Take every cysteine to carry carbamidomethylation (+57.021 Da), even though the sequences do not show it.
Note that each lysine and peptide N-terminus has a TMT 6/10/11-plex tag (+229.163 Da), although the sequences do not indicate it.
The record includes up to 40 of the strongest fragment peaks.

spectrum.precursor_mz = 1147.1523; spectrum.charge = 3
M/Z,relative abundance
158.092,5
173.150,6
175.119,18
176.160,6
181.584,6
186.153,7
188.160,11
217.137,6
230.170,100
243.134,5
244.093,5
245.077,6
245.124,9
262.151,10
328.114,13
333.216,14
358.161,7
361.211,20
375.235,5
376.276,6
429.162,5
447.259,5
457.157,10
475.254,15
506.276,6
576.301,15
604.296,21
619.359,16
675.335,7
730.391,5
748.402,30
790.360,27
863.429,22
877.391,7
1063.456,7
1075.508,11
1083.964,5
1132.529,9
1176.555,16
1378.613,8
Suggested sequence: MNEADSADS[+79.9663]DDEKDSDTPDDELMISR
Estimated confidence: fairly confident, 95%
Other candidates: MNEADSADSDDEKDS[+79.9663]DTPDDELMISR - doubtful, 5%
Modified residues: phosphorylation on S9; Formula: C128[13C]8H218N33[15N]2O62PS2; Matched intensity: 88%; Backbone bonds with an ion: 17 of 25; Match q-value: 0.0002; Residues whose order the peaks leave open: A7-D8, S9-D14, S15-D16, P18-D19
Fragment ions (first sequence): 175.119 (y1) | 262.151 (y2) | 375.235 (y3) | 506.276 (y4) | 619.359 (y5) | 748.402 (y6) | 863.429 (y7) | 1075.508 (y9) | 1176.555 (y10) | 1378.613 (y12) | 361.211 (b1) | 475.254 (b2) | 604.296 (b3) | 675.335 (b4) | 790.360 (b5) | 877.391 (b6) | 1063.456 (b8) | 158.092 (y1-NH3) | 245.124 (y2-NH3) | 730.391 (y6-H2O) | 333.216 (a1) | 447.259 (a2) | 576.301 (a3) | 243.134 (EL internal) | 244.093 (NE internal) | 245.077 (DE internal) | 328.114 (PDD internal) | 358.161 (DEL internal) | 429.162 (DTPD internal) | 457.157 (PDDE internal) | 230.170 (whole tag)

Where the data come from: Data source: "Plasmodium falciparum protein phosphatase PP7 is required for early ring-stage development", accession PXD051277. Source organism: Plasmodium falciparum 3D7. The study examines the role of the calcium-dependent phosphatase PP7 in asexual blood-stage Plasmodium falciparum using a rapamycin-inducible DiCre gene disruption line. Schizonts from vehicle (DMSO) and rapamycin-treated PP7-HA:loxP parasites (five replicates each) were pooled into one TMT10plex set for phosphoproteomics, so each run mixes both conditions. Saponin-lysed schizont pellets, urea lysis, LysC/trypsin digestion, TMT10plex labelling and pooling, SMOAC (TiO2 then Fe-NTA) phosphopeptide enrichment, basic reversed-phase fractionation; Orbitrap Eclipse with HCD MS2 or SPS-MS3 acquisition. Sample details: strain: 3D7 DiCre PP7-HA:loxP; material: schizonts (saponin-lysed parasite pellet); medium: RPMI 1640 with Albumax II in human erythrocytes; extract: SMOAC phosphopeptide enrichment, basic reversed-phase fractionation; tmt channels: vehicle (DMSO) vs rapamycin-induced PP7 disruption, 5 each; fraction: fraction 4. The digest was prepared with trypsin. Mass spectrometer: Orbitrap Eclipse. Fragmentation method: HCD.